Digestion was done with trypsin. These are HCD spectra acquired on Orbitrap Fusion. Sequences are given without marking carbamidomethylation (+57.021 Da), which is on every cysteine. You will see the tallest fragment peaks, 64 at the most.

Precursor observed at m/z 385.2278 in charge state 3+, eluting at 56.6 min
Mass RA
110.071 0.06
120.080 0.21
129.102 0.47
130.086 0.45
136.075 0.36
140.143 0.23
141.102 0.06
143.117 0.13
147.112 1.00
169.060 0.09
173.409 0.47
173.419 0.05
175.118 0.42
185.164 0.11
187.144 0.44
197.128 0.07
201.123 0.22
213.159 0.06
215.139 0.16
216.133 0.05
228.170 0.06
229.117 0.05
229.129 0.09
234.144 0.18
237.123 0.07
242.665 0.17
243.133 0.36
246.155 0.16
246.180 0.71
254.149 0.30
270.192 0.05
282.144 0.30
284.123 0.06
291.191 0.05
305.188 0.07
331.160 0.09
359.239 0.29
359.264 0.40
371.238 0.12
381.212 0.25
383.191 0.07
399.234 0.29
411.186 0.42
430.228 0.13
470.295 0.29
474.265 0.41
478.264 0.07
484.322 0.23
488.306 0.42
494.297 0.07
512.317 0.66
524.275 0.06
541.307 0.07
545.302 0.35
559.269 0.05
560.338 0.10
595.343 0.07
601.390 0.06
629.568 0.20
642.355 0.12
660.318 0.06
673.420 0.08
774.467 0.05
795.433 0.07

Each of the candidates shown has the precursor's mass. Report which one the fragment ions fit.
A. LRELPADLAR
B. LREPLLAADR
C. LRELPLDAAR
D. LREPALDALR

(A)

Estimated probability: 99%
Peak assignments: y1+ 175.118 | y2+ 246.155 | y3+ 359.239 | y4+ 474.265 | y5+ 545.302 | y6+ 642.355 | b2+ 270.192 | b3+ 399.234 | b4+ 512.317 | b5++ 305.188 | b7+ 795.433 | y2-NH3+ 229.129 | a3+ 371.238 | a4+ 484.322 | internal PAD 284.123